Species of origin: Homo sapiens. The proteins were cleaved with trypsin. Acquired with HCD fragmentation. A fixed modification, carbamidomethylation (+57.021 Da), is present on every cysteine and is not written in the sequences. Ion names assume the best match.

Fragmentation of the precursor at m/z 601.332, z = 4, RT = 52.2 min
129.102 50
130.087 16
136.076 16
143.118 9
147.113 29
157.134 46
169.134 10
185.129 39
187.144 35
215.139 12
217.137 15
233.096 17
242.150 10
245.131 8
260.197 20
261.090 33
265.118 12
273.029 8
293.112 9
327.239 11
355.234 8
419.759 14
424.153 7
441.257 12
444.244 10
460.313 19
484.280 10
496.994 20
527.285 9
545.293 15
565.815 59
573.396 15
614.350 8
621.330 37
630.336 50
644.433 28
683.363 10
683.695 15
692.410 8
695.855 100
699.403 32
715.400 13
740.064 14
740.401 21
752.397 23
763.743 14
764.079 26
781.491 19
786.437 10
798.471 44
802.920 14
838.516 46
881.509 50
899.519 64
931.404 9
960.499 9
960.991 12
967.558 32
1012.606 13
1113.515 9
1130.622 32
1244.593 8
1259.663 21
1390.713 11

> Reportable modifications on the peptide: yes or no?
No modifications to list.

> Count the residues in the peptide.
Peptide length = 22 residues.

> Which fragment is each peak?
| m/z | ion |
|---|---|
| 129.10 | y1-H2O |
| 130.09 | y1-NH3 |
| 136.08 | immonium Y |
| 147.11 | y1 |
| 157.13 | a2 |
| 185.13 | b2 |
| 187.14 | y3++ |
| 215.14 | internal-TI |
| 217.14 | internal-IM-CO |
| 233.10 | internal-ME-CO |
| 242.15 | b3 |
| 245.13 | internal-IM |
| 260.20 | y2 |
| 261.09 | internal-ME |
| 265.12 | internal-EY-CO |
| 293.11 | internal-EY |
| 327.24 | a4 |
| 355.23 | b4 |
| 419.76 | y8++ |
| 424.15 | internal-MEY |
| 441.26 | b9-H2O++ |
| 444.24 | internal-KTDV |
| 460.31 | y4 |
| 484.28 | y9++ |
| 565.82 | y10++ |
| 573.40 | y5 |
| 621.33 | y11-H2O++ |
| 630.34 | y11++ |
| 644.43 | y6 |
| 683.36 | y18+++ |
| 683.70 | y18+++ 13C |
| 695.86 | y12++ |
| 699.40 | b7 |
| 740.06 | y20+++ |
| 740.40 | y20+++ 13C |
| 752.40 | y13++ |
| 763.74 | y21+++ |
| 764.08 | y21+++ 13C |
| 781.49 | y7 |
| 798.47 | b8 |
| 802.92 | y14++ |
| 838.52 | y8 |
| 881.51 | b9-H2O |
| 899.52 | b9 |
| 960.50 | y17++ |
| 967.56 | y9 |
| 1012.61 | b10 |
| 1130.62 | y10 |
| 1259.66 | y11 |
| 1390.71 | y12 |

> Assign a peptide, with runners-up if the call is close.
LAGIKTDVTIMEYEGHALSLLK 99%

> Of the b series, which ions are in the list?
b2, b3, b4, b7, b8, b9 and b10.